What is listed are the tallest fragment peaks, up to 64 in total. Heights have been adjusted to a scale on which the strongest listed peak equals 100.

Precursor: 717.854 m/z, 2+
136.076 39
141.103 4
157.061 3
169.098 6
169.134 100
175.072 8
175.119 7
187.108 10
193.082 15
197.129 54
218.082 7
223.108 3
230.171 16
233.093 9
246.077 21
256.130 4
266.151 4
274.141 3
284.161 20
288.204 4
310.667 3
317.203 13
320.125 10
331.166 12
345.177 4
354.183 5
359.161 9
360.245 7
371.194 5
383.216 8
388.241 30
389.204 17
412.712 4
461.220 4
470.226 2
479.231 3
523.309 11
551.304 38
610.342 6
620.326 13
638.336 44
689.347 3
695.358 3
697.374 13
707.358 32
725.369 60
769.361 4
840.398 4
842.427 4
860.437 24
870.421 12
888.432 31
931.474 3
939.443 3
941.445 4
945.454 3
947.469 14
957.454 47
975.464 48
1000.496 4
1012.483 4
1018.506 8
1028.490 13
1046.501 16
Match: [+229.1629]-SAYSSYSAPVSS (very high, 99%)
PTMs: a TMT 6/10/11-plex tag on the N-terminus | Formula: C60[13C]4H96N13[15N]O23 | Protein: Neurofilament light polypeptide (Nefl, P08551) | Protein positions: 38-49 | Cleavage: one end was not made by the enzyme
Matched peaks: 136.076 imm(Y); 141.103 int. AP-CO; 169.098 int. AP; 169.134 int. PV-CO; 175.072 y2-H2O; 187.108 int. VS; 193.082 y2; 197.129 int. PV; 230.171 cleaved tag; 256.130 int. SAP; 266.151 int. PVS-H2O; 274.141 y3-H2O; 284.161 int. PVS; 317.203 b1; 360.245 a2; 371.194 y4-H2O; 388.241 b2; 389.204 y4; 523.309 a3; 551.304 b3; 610.342 a4; 620.326 b4-H2O; 638.336 b4; 697.374 a5; 707.358 b5-H2O; 725.369 b5; 860.437 a6; 870.421 b6-H2O; 888.432 b6; 947.469 a7; 957.454 b7-H2O; 975.464 b7; 1018.506 a8; 1028.490 b8-H2O; 1046.501 b8

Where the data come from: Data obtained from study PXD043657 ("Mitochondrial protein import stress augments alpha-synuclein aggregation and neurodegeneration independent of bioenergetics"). Sample origin: Mus musculus. Conditions of this sample: material: spinal cord, Triton X-100 insoluble fraction; extract: 0.5% Triton X-100 insoluble fraction. Proteins were proteolysed with trypsin. Run on Orbitrap Fusion Lumos.